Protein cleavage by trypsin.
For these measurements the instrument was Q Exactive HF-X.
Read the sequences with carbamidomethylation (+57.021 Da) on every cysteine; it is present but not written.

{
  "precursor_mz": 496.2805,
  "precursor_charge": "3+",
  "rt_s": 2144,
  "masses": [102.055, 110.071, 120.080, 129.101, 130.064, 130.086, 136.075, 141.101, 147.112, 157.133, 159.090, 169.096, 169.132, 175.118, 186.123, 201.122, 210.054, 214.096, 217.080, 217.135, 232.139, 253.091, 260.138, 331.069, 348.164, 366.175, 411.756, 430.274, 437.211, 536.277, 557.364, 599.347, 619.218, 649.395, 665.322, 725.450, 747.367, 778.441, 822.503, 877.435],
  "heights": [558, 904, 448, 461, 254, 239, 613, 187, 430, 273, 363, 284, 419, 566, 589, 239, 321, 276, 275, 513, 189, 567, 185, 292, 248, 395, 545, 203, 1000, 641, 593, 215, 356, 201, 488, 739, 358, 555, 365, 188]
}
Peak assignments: 147.112 (y1+), 557.364 (y5+), 725.450 (y7+), 822.503 (y8+), 411.756 (y8++), 253.091 (b2+), 366.175 (b3+), 437.211 (b4+), 536.277 (b5+), 665.322 (b6+), 129.101 (y1-H2O+), 130.086 (y1-NH3+), 348.164 (b3-H2O+), 141.101 (int PA-CO), 169.096 (int PA), 201.122 (int TV), 102.055 (Imm-E), 110.071 (Imm-H)
Ranking:
- HDLAVEPPAPTVLK - 99%
Modified residues: none
Error: +0.4 ppm
Explained intensity: 54%
Bonds covered: 8 of 13
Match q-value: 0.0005